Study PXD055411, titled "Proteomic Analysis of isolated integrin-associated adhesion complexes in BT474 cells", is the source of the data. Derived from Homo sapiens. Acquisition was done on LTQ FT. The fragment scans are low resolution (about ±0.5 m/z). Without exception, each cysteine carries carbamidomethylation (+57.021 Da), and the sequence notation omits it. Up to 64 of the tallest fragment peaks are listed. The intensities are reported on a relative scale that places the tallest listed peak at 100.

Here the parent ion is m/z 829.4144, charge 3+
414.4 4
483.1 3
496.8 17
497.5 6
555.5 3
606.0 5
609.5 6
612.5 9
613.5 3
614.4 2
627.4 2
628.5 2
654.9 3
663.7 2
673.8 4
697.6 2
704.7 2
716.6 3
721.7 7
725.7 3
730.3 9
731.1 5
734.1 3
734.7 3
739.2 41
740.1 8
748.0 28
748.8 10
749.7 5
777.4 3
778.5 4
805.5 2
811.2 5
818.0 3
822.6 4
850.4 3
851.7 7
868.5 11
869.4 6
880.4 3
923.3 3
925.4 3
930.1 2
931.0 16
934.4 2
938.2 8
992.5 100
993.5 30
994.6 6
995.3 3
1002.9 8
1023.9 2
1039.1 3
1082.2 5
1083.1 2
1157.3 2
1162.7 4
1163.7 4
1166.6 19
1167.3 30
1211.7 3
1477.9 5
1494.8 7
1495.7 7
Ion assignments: -
ID: unidentified
Observed mass: 2485.221 Da